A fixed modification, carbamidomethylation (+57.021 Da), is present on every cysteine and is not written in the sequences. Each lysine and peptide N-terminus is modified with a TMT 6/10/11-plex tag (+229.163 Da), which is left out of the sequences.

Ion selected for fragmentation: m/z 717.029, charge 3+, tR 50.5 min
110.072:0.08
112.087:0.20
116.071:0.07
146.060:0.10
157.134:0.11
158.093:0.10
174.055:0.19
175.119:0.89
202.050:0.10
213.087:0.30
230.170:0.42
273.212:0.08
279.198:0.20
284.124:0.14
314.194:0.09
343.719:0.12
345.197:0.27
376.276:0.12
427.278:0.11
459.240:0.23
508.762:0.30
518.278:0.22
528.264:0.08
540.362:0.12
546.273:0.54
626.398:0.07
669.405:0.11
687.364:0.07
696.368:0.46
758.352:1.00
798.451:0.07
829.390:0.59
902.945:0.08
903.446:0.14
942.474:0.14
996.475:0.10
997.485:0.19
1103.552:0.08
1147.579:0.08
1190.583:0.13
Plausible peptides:
1) DNSPDALSSW[Dioxidation]EELLRR | fairly high, 85%
Molecular formula: C88[13C]4H146N25[15N]O33
Calculated monoisotopic mass: 2148.0650 Da
From protein: Pre-B-cell leukemia transcription factor-interacting protein 1 (Pbxip1, Q3TVI8)
Location: 561-576
Protein's organism: Mus musculus
Neutral mass: 2148.065 Da
Stretches of unproven order: P4-D5, S8-E11, L13-R15
Annotated peaks:
110.072:0.08 n/a
112.087:0.20 imm. R-NH3
116.071:0.07 n/a
146.060:0.10 n/a
157.134:0.11 n/a
158.093:0.10 y1-NH3
174.055:0.19 n/a
175.119:0.89 y1
202.050:0.10 n/a
213.087:0.30 int(PD)
230.170:0.42 intact tag
273.212:0.08 n/a
279.198:0.20 y4++
284.124:0.14 int(PDA)
314.194:0.09 y2-NH3
343.719:0.12 y5++
345.197:0.27 b1
376.276:0.12 n/a
427.278:0.11 y3-NH3
459.240:0.23 b2
508.762:0.30 y7-NH3++
518.278:0.22 a3
528.264:0.08 b3-H2O
540.362:0.12 y4-NH3
546.273:0.54 b3
626.398:0.07 n/a
669.405:0.11 y5-NH3
687.364:0.07 y11-H2O++
696.368:0.46 y11++
758.352:1.00 b5
798.451:0.07 y6-NH3
829.390:0.59 b6
902.945:0.08 y15++
903.446:0.14 y15++ isotope
942.474:0.14 b7
996.475:0.10 n/a
997.485:0.19 n/a
1103.552:0.08 y8-NH3
1147.579:0.08 n/a
1190.583:0.13 y9-NH3

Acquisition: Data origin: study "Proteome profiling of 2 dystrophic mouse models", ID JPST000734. The specimen is from Mus musculus. Recorded for this sample: strain: C57BL/6 background; material: tibialis anterior muscle; health: mixed: healthy and Duchenne muscular dystrophy models; time: 80 weeks of age; multiplexed genotypes: wild type, mdx, mdx52 (3 mice each); fraction: IEF fraction 30. Digestion was done with trypsin. The measurements used Q Exactive as the mass spectrometer and HCD for fragmentation.